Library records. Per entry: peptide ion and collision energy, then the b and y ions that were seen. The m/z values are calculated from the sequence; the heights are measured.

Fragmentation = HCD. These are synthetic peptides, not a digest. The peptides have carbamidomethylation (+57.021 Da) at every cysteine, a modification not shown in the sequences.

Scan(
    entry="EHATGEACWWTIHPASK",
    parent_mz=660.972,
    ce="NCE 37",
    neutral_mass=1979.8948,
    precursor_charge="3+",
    Mz=np.array([147.113, 234.145, 267.109, 305.182, 338.146, 402.235, 496.215, 539.294, 625.258, 696.295, 753.425, 856.325, 939.505]),
    relInt=np.array([1500, 3501, 4700, 1801, 3301, 10000, 500, 2600, 2400, 2100, 2900, 2400, 3101]),
    annotation=["y1", "y2", "b2", "y3", "b3", "y4", "b5", "y5", "b6", "b7", "y7", "b8", "y8"]
)

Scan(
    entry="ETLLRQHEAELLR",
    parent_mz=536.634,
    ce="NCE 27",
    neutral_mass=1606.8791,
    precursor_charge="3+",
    Mz=np.array([175.119, 231.098, 288.203, 401.287, 434.238, 439.746, 504.267, 530.330, 539.786, 576.318, 601.367, 604.307, 632.860, 660.849, 689.402, 730.409, 739.926, 741.425, 878.484]),
    relInt=np.array([1471, 1471, 588, 1471, 1471, 2646, 5586, 2354, 1765, 3530, 10000, 1471, 6177, 883, 10000, 5293, 2354, 883, 1177]),
    annotation=["y1", "b2", "y2", "y3", "y7^2+", "b7^2+", "b8^2+", "y4", "b9^2+", "y9^2+", "y5", "b10^2+", "y10^2+", "b11^2+", "y11^2+", "y6", "y12^2+", "b6", "b7"]
)

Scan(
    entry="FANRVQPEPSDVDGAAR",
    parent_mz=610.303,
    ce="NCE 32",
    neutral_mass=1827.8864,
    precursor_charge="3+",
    Mz=np.array([175.119, 219.113, 245.132, 294.666, 358.696, 374.215, 407.222, 444.215, 471.743, 489.242, 557.262, 588.325, 703.337, 716.384, 790.369, 805.898, 813.437, 841.416, 887.422, 942.479, 1016.464, 1113.517, 1241.576]),
    relInt=np.array([800, 600, 100, 200, 1300, 3401, 1000, 3301, 500, 2300, 200, 2900, 1500, 7002, 2300, 700, 100, 500, 10000, 3101, 200, 1100, 200]),
    annotation=["y1", "b2", "b4^2+", "b5^2+", "b6^2+", "y4", "b7^2+", "y9^2+", "b8^2+", "y5", "y11^2+", "b5", "y7", "b6", "y8", "y15^2+", "b7", "y16^2+", "y9", "b8", "y10", "y11", "y12"]
)

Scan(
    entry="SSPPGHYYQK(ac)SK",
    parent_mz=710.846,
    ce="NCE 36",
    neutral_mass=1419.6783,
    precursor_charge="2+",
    Mz=np.array([147.113, 175.071, 234.145, 369.177, 404.250, 498.251, 526.762, 532.309, 575.288, 623.814, 695.372, 858.436, 995.495, 1052.516, 1149.569, 1246.621]),
    relInt=np.array([1000, 400, 2000, 100, 1700, 2200, 800, 900, 5400, 10000, 2000, 2700, 1300, 1600, 4500, 700]),
    annotation=["y1", "b2", "y2", "b4", "y3", "y7^2+", "y8^2+", "y4", "y9^2+", "y10^2+", "y5", "y6", "y7", "y8", "y9", "y10"]
)

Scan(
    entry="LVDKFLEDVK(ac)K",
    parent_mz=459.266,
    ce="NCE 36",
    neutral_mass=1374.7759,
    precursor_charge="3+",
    Mz=np.array([147.113, 213.160, 317.218, 416.287, 456.282, 524.805, 531.314, 582.319, 603.350, 631.853, 660.356, 716.434, 773.440, 920.509, 1048.604, 1163.631]),
    relInt=np.array([1600, 1100, 10000, 3000, 300, 1100, 3101, 600, 1000, 200, 3601, 200, 4600, 4600, 300, 200]),
    annotation=["y1", "b2", "y2", "y3", "b4", "y8^2+", "y4", "y9^2+", "b5", "y10^2+", "y5", "b6", "y6", "y7", "y8", "y9"]
)

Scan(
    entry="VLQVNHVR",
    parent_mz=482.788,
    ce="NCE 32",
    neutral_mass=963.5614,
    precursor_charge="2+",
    Mz=np.array([175.119, 213.160, 274.187, 312.682, 341.218, 376.712, 411.246, 433.254, 525.289, 624.358, 691.389, 752.416, 865.500]),
    relInt=np.array([1200, 1801, 800, 200, 1400, 1300, 900, 2800, 3501, 6099, 200, 10000, 1300]),
    annotation=["y1", "b2", "y2", "y5^2+", "b3", "y6^2+", "y3", "y7^2+", "y4", "y5", "b6", "y6", "y7"]
)

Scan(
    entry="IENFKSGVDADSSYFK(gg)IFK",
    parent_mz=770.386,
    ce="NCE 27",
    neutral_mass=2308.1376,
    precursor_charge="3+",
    Mz=np.array([147.113, 243.134, 294.181, 357.177, 398.739, 407.265, 480.271, 495.748, 504.245, 523.787, 531.267, 567.303, 588.780, 624.817, 632.296, 649.403, 660.335, 719.372, 796.472, 875.462, 903.457, 959.535, 976.991, 990.489, 1008.489, 1034.013, 1046.567, 1061.526, 1098.534, 1133.599, 1176.553, 1248.626, 1263.585, 1319.663, 1434.690]),
    relInt=np.array([3799, 10000, 4700, 1600, 800, 2600, 1300, 900, 1300, 1200, 700, 3000, 2600, 1000, 800, 4099, 1100, 700, 9399, 2300, 2000, 7202, 1600, 2400, 1200, 5601, 5801, 1100, 4399, 4900, 2300, 3101, 800, 1100, 900]),
    annotation=["y1", "b2", "y2", "b3", "y5^2+", "y3", "y6^2+", "b9^2+", "b4", "y7^2+", "b10^2+", "y8^2+", "b11^2+", "y9^2+", "b12^2+", "y4", "y10^2+", "b6", "y5", "b8", "y15^2+", "y6", "y16^2+", "b9", "b17^2+", "y17^2+", "y7", "b10", "y18^2+", "y8", "b11", "y9", "b12", "y10", "y11"]
)